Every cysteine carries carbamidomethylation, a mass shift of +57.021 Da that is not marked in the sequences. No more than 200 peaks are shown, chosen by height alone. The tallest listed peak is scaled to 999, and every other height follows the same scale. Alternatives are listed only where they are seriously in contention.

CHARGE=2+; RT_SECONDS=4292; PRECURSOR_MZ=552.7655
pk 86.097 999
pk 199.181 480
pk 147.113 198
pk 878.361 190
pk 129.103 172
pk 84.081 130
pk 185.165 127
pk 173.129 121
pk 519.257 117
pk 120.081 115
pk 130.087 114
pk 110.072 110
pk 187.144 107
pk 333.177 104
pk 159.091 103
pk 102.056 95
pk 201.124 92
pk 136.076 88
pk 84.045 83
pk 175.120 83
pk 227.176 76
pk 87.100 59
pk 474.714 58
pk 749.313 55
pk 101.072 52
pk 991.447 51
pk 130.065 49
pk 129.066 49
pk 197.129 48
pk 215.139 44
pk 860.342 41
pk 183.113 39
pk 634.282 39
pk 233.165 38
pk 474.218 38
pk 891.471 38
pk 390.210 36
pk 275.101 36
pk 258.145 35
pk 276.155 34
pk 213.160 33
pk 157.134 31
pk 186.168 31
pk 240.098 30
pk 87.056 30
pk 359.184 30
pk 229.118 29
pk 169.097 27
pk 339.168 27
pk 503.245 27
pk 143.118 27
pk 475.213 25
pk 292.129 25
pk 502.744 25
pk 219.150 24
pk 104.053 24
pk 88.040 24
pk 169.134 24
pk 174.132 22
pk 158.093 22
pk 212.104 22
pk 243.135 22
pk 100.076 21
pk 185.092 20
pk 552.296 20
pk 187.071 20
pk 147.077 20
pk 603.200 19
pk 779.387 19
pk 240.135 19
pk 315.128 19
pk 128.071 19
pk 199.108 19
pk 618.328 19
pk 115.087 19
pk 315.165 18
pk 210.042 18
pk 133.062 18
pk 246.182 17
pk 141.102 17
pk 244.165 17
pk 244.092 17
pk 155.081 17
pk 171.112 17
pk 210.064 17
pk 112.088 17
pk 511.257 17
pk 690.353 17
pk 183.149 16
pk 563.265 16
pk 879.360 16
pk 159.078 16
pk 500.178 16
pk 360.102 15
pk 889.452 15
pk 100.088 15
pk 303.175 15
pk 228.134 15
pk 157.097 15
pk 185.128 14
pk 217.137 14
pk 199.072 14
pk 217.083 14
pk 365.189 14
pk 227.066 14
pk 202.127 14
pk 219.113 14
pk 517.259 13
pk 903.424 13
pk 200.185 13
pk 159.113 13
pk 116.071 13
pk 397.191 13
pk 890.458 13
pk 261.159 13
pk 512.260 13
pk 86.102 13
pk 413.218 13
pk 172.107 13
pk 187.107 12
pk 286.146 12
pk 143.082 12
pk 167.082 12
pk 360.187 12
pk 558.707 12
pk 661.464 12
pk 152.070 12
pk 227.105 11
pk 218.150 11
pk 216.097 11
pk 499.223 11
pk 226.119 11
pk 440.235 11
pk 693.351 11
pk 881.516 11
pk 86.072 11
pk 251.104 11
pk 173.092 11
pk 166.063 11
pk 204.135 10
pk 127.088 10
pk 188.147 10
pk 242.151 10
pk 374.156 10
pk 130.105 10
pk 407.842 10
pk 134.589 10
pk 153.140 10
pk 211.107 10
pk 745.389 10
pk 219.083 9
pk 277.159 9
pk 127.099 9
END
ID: LIEDDWGEK (high, 99%)
Mods: none | Elemental formula: C49H73N11O18 | Intensity explained: 53% | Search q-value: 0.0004 | From protein: Pumilio domain-containing protein 12 (puf-12, Q09622) | Organism: Caenorhabditis elegans | Observed mass: 1103.516 Da | Order not fixed by the main ion series: none
Fragment matches: 147.113 y1, 276.155 y2, 333.177 y3, 519.257 y4, 634.282 y5, 749.313 y6, 878.361 y7, 991.447 y8, 227.176 b2, 129.103 y1-H2O, 130.087 y1-NH3, 258.145 y2-H2O, 315.165 y3-H2O, 860.342 y7-H2O, 199.181 a2, 159.078 GE-CO internal, 187.071 GE internal, 215.139 IE-CO internal, 243.135 IE internal, 360.102 EDD internal, 84.045 E-H2O immonium, 84.081 K-NH3 immonium, 86.097 L/I immonium, 88.040 D immonium, 102.056 E immonium, 159.091 W immonium, 87.100 L/I immonium isotope, 130.105 y1-H2O isotope, 200.185 a2 isotope, 277.159 y2 isotope, 879.360 y7 isotope

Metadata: Species listed for the study: Caenorhabditis elegans and Homo sapiens. The proteins underwent trypsin digestion. Spectra from Q Exactive HF, fragmentation method HCD.